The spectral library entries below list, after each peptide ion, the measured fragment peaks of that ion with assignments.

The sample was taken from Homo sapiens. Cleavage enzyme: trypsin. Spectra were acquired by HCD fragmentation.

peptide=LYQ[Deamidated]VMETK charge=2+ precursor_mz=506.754
115.050  3
120.081  3
129.102  4 = y1-H2O
136.076  60 = imm. Y
147.113  2 = y1
175.119  2
217.097  2
229.093  14
229.116  1 = int Q[Deamidated]V
230.150  3 = y2-H2O
234.123  5
248.160  20 = y2
249.159  100 = a2
261.090  4 = int ME
262.120  2
262.151  30
265.118  1 = int YQ[Deamidated]-CO
277.154  30 = b2
293.113  5 = int YQ[Deamidated]
314.113  2
331.139  5
342.148  3
343.142  1
348.166  10
359.136  3
359.193  6 = y3-H2O
362.139  2 = int MET
371.135  2
376.163  5
377.209  3
378.205  2 = a3
388.161  3
392.183  2 = int YQ[Deamidated]V
406.197  6 = b3
416.153  5
433.188  1
434.199  15
471.188  1
490.216  2
518.203  2
535.227  3
563.229  3
581.267  14
607.312  26 = y5
638.289  43
718.343  15 = y6-H2O
736.354  80 = y6
785.358  8
899.417  21 = y7
Match confidence: 0.99

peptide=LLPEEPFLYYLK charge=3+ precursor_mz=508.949
102.055  17 = imm. E
110.071  6
120.081  100 = imm. F
129.102  22 = y1-H2O
130.087  9 = y1-NH3
136.075  57 = imm. Y
147.113  31 = y1
186.428  4
199.107  36 = int PE-CO
199.180  83 = a2
213.816  4
214.236  4
217.133  7 = int PF-CO
227.102  64 = int PE
227.175  21 = b2
231.113  8
245.127  9 = int PF
246.113  7
249.160  9 = int LY-CO
256.166  24
259.092  6 = int EE
260.196  29 = y2
272.047  5
277.154  8 = int LY
299.139  17 = int YY-CO
327.134  18 = int YY
356.146  63 = int PEE
358.213  8 = int PFL
423.260  30 = y3
440.218  10 = int LYY
453.196  20 = int PEEP
469.233  5
501.100  8
540.291  5
586.319  37 = y4
650.329  7
665.863  7
684.333  6 = int PFLYY
699.405  21 = y5
713.348  8 = int PEEPFL
846.476  5 = y6
943.521  19 = y7
982.083  9
982.336  5
1072.549  9
1201.605  8 = y9
1329.012  6
1533.992  5
Match confidence: 0.99